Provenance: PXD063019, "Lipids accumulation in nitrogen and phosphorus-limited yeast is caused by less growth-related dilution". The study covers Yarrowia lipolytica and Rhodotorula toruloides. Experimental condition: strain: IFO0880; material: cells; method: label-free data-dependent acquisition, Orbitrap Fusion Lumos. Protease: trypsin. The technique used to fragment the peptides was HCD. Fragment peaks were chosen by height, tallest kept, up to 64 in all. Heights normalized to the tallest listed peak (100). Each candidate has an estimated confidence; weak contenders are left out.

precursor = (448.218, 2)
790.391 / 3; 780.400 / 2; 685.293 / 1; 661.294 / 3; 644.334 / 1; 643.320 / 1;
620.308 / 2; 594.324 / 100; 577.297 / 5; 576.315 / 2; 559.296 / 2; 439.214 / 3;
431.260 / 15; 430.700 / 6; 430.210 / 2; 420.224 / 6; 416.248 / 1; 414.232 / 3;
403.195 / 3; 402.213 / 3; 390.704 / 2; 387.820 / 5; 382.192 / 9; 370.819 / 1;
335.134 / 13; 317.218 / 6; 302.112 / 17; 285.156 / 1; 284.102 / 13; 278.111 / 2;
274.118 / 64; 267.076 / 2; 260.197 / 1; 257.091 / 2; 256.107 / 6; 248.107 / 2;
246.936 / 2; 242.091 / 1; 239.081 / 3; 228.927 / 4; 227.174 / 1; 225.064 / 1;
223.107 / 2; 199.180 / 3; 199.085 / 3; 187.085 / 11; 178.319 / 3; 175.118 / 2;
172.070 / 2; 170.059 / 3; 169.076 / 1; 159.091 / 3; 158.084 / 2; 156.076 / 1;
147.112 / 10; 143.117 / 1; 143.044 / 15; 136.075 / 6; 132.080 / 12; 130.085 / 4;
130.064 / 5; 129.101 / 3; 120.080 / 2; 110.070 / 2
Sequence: DWYNGIK [99%]
PTMs: none
Molecular formula: C42H58N10O12
Calculated mass: 894.4236 Da
Explained intensity: 68%
Neutral mass: 894.421 Da
Residues the ladder does not order: none
Marked peaks:
- 594.324: y5
- 274.118: a2
- 302.112: b2
- 431.260: y4
- 335.134: YNG internal
- 284.102: b2-H2O
- 147.112: y1
- 382.192: y6-NH3 2+
- 317.218: y3
- 136.075: imm(Y)
- 577.297: y5-NH3
- 130.085: y1-NH3
- 129.101: y1-H2O
- 159.091: imm(W)
- 439.214: precursor-H2O 2+
- 414.232: y4-NH3
- 278.111: YN internal
- 780.400: y6
- 390.704: y6 2+
- 172.070: NG internal
- 285.156: NGI internal
- 260.197: y2